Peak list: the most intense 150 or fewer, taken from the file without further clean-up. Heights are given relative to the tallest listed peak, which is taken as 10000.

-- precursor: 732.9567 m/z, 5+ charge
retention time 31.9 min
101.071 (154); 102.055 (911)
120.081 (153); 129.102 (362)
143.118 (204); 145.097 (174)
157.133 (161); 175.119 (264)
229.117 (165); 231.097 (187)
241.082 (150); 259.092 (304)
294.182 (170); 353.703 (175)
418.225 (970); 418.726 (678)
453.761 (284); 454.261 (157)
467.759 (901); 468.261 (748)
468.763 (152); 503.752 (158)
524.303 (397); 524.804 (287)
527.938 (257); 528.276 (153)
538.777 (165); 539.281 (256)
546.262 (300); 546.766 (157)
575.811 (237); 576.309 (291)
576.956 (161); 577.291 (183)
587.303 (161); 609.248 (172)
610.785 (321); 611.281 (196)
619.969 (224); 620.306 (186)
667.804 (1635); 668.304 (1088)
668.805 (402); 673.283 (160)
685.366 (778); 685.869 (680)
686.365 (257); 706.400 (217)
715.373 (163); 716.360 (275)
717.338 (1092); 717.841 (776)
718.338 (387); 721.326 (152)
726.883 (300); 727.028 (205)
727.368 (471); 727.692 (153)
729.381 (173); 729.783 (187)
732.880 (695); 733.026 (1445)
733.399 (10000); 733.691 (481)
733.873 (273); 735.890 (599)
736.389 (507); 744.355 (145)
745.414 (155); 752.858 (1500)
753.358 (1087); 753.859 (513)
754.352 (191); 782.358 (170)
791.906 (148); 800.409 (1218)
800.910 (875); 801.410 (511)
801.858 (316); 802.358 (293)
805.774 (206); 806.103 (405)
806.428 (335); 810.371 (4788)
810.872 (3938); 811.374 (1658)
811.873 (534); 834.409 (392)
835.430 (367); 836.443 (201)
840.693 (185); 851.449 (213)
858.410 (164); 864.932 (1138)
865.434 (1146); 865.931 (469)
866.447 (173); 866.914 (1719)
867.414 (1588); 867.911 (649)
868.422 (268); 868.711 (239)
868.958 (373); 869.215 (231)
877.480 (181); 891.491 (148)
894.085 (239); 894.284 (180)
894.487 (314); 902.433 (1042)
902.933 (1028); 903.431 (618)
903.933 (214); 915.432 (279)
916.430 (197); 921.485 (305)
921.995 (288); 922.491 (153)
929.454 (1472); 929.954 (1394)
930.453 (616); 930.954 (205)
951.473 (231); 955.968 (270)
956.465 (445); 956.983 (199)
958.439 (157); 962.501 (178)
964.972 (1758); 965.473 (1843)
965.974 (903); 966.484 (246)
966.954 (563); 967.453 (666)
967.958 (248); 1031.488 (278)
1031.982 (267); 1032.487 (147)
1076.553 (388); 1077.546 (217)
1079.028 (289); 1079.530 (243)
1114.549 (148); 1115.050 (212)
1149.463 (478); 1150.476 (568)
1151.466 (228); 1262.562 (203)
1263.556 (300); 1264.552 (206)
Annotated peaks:
immonium Q	101.071
immonium E	102.055
y1	175.119
int ID	229.117
int TE	231.097
int EE-H2O	241.082
int EE	259.092
int PPV	294.182
b10(2+)	538.777
y8(2+)	546.262
y8(2+) isotope	546.766
b16(3+)	576.956
b16(3+) isotope	577.291
b11(2+)	587.303
y9(2+)	610.785
y9(2+) isotope	611.281
b17(3+)	619.969
b17(3+) isotope	620.306
y10(2+)	667.804
y10(2+) isotope	668.304
y10(2+) 2nd isotope	668.805
b13(2+)	685.366
b13(2+) isotope	685.869
b13(2+) 2nd isotope	686.365
y11(2+)	717.338
y11(2+) isotope	717.841
y11(2+) 2nd isotope	718.338
b7	721.326
b14-H2O(2+)	726.883
b14(2+)	735.890
b14(2+) isotope	736.389
y12(2+)	752.858
y12(2+) isotope	753.358
y12(2+) 2nd isotope	753.859
b15(2+)	800.409
b15(2+) isotope	800.910
b15(2+) 2nd isotope	801.410
y13-NH3(2+)	801.858
y13-NH3(2+) isotope	802.358
y13(2+)	810.371
y13(2+) isotope	810.872
y13(2+) 2nd isotope	811.374
y13(2+) 3rd isotope	811.873
b8	834.409
b16(2+)	864.932
b16(2+) isotope	865.434
b16(2+) 2nd isotope	865.931
y14(2+)	866.914
y14(2+) isotope	867.414
y14(2+) 2nd isotope	867.911
y15(2+)	902.433
y15(2+) isotope	902.933
y15(2+) 2nd isotope	903.431
y15(2+) 3rd isotope	903.933
b17(2+)	929.454
b17(2+) isotope	929.954
b17(2+) 2nd isotope	930.453
b17(2+) 3rd isotope	930.954
b18-H2O(2+)	955.968
b18-NH3(2+)	956.465
y16-NH3(2+)	958.439
b9	962.501
b18(2+)	964.972
b18(2+) isotope	965.473
b18(2+) 2nd isotope	965.974
y16(2+)	966.954
y16(2+) isotope	967.453
y16(2+) 2nd isotope	967.958
b10	1076.553
b20(2+)	1079.028
b20(2+) isotope	1079.530
b21(2+)	1114.549
b21(2+) isotope	1115.050
Proposed sequence: TGGYRDALKNPPVTEEEAIDAVNEMNRYQSHR [0.99]
Calculated mass: 3659.7387 Da | Share of listed intensity explained: 62% | Cleavages seen: 18 of 31 | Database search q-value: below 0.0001 | Observed mass: 3659.747 Da | Order not shown by the fragments: T1-A7, P12-V13, M25-H31

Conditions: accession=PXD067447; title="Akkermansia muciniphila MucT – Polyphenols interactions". The sample derives from Akkermansia muciniphila ATCC BAA-835. Experimental condition: strain: MucT (ATCC BAA-835); material: cells; medium: basal medium; treatment: vehicle control; time: 12 h. The protease here was trypsin. Spectra were recorded on Orbitrap Exploris 480 using HCD fragmentation.